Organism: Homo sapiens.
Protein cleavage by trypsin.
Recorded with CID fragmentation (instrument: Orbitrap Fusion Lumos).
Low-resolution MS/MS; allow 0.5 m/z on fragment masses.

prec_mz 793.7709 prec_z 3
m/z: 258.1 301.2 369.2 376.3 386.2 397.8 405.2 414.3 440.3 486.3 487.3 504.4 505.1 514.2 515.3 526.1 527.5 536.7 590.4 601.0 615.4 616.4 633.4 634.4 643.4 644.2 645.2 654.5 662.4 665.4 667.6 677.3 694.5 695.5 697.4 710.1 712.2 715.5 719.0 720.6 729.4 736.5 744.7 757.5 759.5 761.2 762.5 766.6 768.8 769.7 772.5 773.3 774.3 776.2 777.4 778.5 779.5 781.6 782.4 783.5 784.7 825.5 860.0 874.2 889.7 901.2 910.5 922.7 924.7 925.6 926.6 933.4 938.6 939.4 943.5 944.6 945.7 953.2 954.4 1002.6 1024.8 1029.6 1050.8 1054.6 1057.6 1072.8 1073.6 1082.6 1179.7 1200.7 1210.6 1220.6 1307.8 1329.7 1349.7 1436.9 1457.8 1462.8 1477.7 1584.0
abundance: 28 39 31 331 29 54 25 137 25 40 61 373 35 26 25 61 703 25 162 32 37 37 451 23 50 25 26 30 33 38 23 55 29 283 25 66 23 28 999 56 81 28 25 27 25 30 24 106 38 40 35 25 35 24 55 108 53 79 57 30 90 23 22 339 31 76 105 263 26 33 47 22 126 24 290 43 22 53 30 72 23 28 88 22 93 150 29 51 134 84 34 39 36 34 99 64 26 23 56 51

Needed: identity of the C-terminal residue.
The residue is lysine (K).

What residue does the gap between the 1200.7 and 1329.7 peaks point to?
A difference of 129.0 is observed; it matches glutamate (E), residue mass 129.0.

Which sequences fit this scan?
[TMT6plex]-ALLPAVQQEQEFYEQK[TMT6plex]
Estimated confidence: 0.99
Other contenders: none close

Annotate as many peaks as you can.
719.0 b11^2+ | 527.5 b3 | 633.4 y3 | 504.4 y2 | 874.2 b13^2+ | 376.3 y1 | 943.5 y5 | 695.5 b5 | 922.7 b7 | 590.4 b9^2+ | 1072.8 y6 | 414.3 b2 | 1179.7 b9 | 938.6 b14^2+ | 778.5 y4-H2O | 766.6 a6 | 784.7 y10-H2O^2+ | 1050.8 b8 | 1200.7 y7 | 729.4 y9^2+ | 1002.6 b15^2+ | 1436.9 b11 | 487.3 y2-NH3 | 1584.0 b12 | 944.6 y5 iso1 | 301.2 b1 | 665.4 y8^2+ | 615.4 y3-H2O | 1307.8 b10 | 1329.7 y8 | 925.6 y5-H2O | 654.5 b10^2+ | 1073.6 y6 iso1 | 1457.8 y9 | 634.4 y3 iso1 | 1054.6 y6-H2O

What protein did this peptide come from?
E3 ubiquitin-protein ligase RNF216 (RNF216, Q9NWF9), residues 470 to 485.

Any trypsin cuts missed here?
No missed cleavages.

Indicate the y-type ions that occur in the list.
y1, y2, y3, y5, y6, y7, y8 and y9.

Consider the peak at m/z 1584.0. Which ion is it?
m/z 1584.0, ion b12, the first 12 residues (ALLPAVQQEQEF), charge 1+.